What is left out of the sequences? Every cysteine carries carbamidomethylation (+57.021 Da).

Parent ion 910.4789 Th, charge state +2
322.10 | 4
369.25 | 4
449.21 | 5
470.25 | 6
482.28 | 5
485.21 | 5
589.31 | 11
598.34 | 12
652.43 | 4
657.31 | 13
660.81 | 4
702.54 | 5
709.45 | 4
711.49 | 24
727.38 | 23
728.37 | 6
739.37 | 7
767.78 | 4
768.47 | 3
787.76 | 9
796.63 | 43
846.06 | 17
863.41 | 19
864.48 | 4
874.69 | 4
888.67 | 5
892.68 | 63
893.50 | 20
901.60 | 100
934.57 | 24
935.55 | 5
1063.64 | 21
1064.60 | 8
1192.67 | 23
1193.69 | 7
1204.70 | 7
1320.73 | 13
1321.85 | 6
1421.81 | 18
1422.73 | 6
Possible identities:
1. EVGLTQEEAK[+8.0142]EQTALR[+10.0083]: firm, 99%
Modifications: a heavy SILAC label on K10 and a heavy SILAC label on R16; Monoisotopic mass: 1818.9442 Da; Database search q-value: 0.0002; Species: Staphylococcus aureus; Neutral mass: 1818.943 Da; Order taken from the database: G3-L4, A14-R16
Peaks accounted for:
369.25,y3
470.25,y4
598.34,y5
727.38,y6
863.41,y7
934.57,y8
1063.64,y9
1192.67,y10
1320.73,y11
660.81,y11(2+)
1421.81,y12
711.49,y12(2+)
796.63,y14(2+)
846.06,y15(2+)
709.45,y6-18
702.54,y12-18(2+)
482.28,b5-18
739.37,b7-18
1204.70,b11-18
901.60,prec-18(2+)
728.37,y6+i
864.48,y7+i
935.55,y8+i
1064.60,y9+i
1193.69,y10+i
1321.85,y11+i
1422.73,y12+i

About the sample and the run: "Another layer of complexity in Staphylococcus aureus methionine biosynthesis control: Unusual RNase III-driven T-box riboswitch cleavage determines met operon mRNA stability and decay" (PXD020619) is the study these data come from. Sample: Staphylococcus aureus subsp. aureus str. Newman. Sample details: strain: Newman; material: cells; medium: chemically defined medium without methionine; treatment: methionine addition after methionine deprivation; dose: 10 mM methionine. Digestion: trypsin. Fragments were measured at unit resolution, so match them within 0.5 m/z.